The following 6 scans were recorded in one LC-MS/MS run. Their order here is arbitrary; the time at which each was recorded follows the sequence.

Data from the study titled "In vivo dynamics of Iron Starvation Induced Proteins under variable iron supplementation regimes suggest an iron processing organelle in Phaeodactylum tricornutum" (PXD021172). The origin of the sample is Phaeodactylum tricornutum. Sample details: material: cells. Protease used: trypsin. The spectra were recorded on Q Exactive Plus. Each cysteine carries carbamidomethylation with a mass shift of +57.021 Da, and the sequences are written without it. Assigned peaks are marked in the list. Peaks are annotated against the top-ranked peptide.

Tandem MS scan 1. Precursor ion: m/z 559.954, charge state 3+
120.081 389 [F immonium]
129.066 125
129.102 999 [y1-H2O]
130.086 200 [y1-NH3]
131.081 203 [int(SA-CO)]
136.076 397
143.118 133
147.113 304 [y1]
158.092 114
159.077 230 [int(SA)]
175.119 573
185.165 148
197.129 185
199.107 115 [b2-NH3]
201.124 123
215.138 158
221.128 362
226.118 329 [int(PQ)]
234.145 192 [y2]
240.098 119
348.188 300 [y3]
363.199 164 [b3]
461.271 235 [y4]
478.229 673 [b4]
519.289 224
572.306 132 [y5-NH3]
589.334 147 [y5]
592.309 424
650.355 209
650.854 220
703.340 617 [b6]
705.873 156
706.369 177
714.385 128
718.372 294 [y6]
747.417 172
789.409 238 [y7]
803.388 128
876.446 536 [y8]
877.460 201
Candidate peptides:
1. KSFDPQVSAEQLNSK | 0.99
tR = 28.7 min

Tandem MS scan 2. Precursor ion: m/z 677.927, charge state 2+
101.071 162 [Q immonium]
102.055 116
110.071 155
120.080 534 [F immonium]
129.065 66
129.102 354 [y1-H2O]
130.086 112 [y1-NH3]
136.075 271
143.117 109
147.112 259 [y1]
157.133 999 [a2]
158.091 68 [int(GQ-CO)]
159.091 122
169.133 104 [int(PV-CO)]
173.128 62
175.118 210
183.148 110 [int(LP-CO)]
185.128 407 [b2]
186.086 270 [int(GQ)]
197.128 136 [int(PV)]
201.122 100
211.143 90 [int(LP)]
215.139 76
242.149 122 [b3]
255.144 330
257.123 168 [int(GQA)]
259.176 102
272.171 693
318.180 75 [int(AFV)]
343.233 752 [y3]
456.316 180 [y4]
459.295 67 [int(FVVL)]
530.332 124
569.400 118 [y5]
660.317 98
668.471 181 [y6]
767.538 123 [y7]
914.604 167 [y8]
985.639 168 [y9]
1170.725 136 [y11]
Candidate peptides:
1. AIGQAFVVLLPVK | 0.99
tR = 69.7 min

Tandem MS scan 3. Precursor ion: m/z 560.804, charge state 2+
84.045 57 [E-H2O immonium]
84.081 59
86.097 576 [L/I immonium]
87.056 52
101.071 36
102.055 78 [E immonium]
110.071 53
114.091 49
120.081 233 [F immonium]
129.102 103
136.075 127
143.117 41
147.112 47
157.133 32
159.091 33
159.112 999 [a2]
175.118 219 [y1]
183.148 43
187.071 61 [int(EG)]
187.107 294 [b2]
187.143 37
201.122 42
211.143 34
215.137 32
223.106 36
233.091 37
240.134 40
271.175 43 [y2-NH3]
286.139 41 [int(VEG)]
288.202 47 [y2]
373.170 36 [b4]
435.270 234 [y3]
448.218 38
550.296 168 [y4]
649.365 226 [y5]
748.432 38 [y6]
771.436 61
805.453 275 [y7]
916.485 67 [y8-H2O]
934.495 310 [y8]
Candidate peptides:
1. SVEGVVDFLR | 0.99
tR = 58.3 min

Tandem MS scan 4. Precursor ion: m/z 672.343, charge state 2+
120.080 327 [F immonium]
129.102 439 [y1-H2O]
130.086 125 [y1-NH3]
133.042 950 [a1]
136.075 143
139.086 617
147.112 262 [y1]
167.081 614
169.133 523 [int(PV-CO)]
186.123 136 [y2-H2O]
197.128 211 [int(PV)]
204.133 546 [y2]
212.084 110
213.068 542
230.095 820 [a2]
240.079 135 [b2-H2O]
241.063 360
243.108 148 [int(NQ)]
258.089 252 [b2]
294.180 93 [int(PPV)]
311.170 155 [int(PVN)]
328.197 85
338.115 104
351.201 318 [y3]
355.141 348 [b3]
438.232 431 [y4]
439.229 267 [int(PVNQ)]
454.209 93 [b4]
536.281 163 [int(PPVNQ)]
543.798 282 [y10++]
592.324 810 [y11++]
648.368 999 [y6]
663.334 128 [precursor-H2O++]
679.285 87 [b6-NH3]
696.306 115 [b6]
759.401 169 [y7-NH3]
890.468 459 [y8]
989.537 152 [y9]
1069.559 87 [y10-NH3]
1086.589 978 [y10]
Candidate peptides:
1. CPPVNQPLSFGK | 0.99
tR = 38.6 min

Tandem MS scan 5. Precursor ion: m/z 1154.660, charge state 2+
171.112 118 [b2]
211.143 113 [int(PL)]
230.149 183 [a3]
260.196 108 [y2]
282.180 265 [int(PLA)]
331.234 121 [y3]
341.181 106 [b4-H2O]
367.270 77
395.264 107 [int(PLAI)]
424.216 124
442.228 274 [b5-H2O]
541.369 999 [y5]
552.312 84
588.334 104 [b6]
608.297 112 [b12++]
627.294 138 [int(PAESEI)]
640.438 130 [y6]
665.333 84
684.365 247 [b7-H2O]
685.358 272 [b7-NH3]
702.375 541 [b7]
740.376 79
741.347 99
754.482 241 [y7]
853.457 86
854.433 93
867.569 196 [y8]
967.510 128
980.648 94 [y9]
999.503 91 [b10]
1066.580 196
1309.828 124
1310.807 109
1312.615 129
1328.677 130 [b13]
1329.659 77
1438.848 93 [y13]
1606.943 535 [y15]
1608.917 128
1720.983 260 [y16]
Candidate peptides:
1. AVSTTKNPAESEIIINVPLAIK | 0.99
tR = 57.4 min

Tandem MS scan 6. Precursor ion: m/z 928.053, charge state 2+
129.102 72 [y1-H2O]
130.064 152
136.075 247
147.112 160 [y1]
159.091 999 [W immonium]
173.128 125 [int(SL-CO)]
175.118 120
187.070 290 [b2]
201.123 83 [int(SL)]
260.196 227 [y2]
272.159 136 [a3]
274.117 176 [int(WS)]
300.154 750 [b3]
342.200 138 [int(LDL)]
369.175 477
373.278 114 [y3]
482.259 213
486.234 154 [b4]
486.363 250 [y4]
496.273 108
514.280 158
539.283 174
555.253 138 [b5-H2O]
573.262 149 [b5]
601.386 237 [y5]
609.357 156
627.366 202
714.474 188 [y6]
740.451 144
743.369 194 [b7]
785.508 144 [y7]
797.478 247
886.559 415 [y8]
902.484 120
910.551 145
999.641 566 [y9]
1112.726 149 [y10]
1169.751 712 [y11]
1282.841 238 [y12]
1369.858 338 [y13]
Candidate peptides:
1. DAIWSLGILTALDLLLK | 0.99
tR = 107.2 min